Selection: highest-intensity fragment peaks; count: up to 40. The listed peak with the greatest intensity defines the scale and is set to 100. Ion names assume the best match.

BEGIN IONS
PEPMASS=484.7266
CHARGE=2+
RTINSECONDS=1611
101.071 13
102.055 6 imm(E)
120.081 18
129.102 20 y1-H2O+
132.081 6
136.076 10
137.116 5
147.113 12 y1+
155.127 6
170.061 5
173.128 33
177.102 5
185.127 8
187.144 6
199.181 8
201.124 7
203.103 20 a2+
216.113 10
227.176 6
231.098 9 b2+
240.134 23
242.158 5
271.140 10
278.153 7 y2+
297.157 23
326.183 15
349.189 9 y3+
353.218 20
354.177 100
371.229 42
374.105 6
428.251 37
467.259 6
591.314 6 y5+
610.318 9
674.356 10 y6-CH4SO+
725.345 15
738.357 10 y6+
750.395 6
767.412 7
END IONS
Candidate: TEM(+15.99)EIAMK
Match confidence: high, 90%
Runners-up: -
Modified residues: oxidation on M3; Formula: C39H69N9O15S2; Calculated mass: 967.4355 Da; Share of listed intensity explained: 19%; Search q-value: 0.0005; Species: Homo sapiens; Measured neutral mass: 967.439 Da

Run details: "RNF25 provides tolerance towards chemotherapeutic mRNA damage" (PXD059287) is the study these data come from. Organism of origin: Homo sapiens. Sample details: strain: HAP1; material: cells; dose: 5 µM; time: 4 hours; extract: diGly (ubiquitin remnant) peptide enrichment. Digestion of the proteins employed trypsin. The measurements used Q Exactive Plus as the mass spectrometer and HCD for fragmentation.